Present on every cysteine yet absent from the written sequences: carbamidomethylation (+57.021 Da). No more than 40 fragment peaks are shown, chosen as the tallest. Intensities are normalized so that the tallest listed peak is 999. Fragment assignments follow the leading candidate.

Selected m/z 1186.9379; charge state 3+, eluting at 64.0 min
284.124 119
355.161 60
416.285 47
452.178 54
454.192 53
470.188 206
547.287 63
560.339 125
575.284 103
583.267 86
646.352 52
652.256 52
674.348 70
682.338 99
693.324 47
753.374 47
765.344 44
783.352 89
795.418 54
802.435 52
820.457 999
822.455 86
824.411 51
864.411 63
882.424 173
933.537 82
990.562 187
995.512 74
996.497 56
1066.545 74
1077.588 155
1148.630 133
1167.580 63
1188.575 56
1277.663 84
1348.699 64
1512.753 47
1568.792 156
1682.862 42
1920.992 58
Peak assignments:
* 284.124 = internal-PAD
* 355.161 = internal-APAD
* 416.285 = y4
* 470.188 = internal-PADAD
* 560.339 = y6
* 575.284 = internal-PYGSGL
* 583.267 = internal-PADADL
* 652.256 = b7-H2O
* 765.344 = b8-H2O
* 783.352 = b8
* 802.435 = y8-H2O
* 820.457 = y8
* 864.411 = b9-H2O
* 882.424 = b9
* 933.537 = y9
* 990.562 = y10
* 995.512 = b10
* 1066.545 = b11
* 1077.588 = y11
* 1148.630 = y12
* 1167.580 = b12
* 1277.663 = y13
* 1348.699 = y14
* 1568.792 = y16
* 1920.992 = y20
Possible peptides:
1. EAPADADLVIATPESGTPAAIGYAEASGIPYGSGLVK	90%
Modified residues: none
Elemental formula: C158H248N38O55
Monoisotopic mass: 3557.7777 Da
Mass error: +4.0 ppm
Backbone bonds with an ion: 16 of 36
Protein: Amidophosphoribosyltransferase (purF, A0ABY6IAY2)
Protein's organism: Streptomyces peucetius
Order taken from the database: E1-L8, P13-T17, P18-I21, G22-Y23, P30-Y31, G32-S33, G34-K37

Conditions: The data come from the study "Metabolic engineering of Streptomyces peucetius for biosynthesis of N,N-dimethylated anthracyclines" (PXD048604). Species of origin: Streptomyces peucetius subsp. caesius. Peptides were produced with trypsin as the protease. Run on Q Exactive HF, fragmented with HCD.